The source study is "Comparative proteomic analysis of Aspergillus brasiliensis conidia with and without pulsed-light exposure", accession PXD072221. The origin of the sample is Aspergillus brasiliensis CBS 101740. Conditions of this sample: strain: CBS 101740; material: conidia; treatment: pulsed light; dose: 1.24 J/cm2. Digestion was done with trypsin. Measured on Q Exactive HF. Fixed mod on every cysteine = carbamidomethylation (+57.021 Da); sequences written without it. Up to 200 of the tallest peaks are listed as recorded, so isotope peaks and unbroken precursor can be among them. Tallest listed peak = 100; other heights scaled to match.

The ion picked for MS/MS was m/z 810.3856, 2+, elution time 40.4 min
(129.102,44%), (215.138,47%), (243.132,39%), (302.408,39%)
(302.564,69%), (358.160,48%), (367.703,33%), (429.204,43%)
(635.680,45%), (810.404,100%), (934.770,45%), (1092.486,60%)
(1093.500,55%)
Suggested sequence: LEDAVSAEESEELAK
Match confidence: 90%
Could also be: -
PTMs: none
Share of listed intensity explained: 42%
Bond coverage: 4 of 14
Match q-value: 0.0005
Source protein: Hemerythrin-like domain-containing protein (ASPBRDRAFT_193947, A0A1L9UUQ0)
Observed mass: 1618.757 Da
Peak labels: 1092.486 [y10], 243.132 [b2 +LE], 358.160 [b3 +D], 429.204 [b4 +A], 129.102 [y1-H2O], 215.138 [a2]